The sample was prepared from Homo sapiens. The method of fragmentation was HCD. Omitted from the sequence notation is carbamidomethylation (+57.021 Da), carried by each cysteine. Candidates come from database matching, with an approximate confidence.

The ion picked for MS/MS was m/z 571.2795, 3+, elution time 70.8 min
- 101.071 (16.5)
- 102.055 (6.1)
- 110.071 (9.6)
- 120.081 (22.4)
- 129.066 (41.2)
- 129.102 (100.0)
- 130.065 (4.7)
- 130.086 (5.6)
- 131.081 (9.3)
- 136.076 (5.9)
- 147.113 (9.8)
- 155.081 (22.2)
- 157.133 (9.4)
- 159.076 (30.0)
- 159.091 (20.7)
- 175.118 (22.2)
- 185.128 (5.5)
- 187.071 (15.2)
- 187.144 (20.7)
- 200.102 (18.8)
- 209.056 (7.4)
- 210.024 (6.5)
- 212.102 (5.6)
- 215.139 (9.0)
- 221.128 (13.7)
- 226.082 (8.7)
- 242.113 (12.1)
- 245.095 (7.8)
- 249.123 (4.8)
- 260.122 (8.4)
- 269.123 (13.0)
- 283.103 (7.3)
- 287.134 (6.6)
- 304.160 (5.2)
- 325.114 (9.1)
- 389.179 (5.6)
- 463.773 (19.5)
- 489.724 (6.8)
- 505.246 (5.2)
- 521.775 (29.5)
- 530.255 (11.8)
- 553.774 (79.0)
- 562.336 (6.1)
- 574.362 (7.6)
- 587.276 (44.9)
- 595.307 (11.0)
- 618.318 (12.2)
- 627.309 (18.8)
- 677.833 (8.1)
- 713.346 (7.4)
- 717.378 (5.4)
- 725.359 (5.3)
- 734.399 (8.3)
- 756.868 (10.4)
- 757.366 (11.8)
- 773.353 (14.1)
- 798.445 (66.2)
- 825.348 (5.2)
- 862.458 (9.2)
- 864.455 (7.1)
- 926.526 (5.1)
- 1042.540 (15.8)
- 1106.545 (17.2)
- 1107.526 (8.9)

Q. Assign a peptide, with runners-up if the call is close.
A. AGASATFPM[+15.9949]QCSALRK - confident, 99%

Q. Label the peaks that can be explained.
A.
129.102,y(1)-18
553.774,y(9)^2+
129.066,b(2)
521.775,y(9)-64^2+
120.081,F immonium
200.102,b(3)
627.309,y(10)^2+
1106.545,y(9)
101.071,a(2)
1042.540,y(9)-64
269.123,b(4)-18
242.113,SAT-18 internal
757.366,y(13)^2+ iso1
595.307,y(10)-64^2+
756.868,y(13)^2+
147.113,y(1)
862.458,y(7)
260.122,SAT internal
734.399,y(6)
677.833,y(11)^2+
574.362,y(5)
713.346,y(12)^2+
287.134,b(4)
130.086,y(1)-17
717.378,y(6)-17
505.246,y(8)^2+

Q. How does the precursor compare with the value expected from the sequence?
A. The expected m/z is 571.2800, making the error -0.9 ppm.

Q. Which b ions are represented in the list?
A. b2, b3 and b4.